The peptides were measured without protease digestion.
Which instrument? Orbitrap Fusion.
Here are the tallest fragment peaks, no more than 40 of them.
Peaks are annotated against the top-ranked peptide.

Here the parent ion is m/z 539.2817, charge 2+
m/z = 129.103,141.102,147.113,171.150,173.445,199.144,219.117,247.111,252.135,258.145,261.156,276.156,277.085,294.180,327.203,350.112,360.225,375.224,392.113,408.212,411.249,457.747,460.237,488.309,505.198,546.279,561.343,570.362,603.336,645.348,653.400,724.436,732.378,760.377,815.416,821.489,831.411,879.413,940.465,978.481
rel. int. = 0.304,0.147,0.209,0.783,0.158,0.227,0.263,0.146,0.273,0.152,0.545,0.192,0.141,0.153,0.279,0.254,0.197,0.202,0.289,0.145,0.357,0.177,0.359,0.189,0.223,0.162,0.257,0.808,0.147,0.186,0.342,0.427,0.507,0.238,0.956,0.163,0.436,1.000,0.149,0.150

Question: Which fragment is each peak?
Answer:
- 147.113: y1 +K
- 276.156: y2 +E
- 375.224: y3 +V
- 488.309: y4 +L
- 603.336: y5 +D
- 732.378: y6 +E
- 879.413: y7 +M[Oxidation]
- 978.481: y8 +V
- 199.144: b2 +VV
- 129.103: y1-18
- 258.145: y2-18
- 815.416: y7-64
- 171.150: a2
- 392.113: int M[Oxidation]ED
- 505.198: int M[Oxidation]EDL

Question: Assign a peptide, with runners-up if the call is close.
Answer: VVM[Oxidation]EDLVEK
How sure: confident

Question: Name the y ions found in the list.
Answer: y1, y2, y3, y4, y5, y6, y7 and y8.

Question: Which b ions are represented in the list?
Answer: b2.

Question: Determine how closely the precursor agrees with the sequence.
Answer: Error in ppm: +6.0 (calculated m/z 539.2785).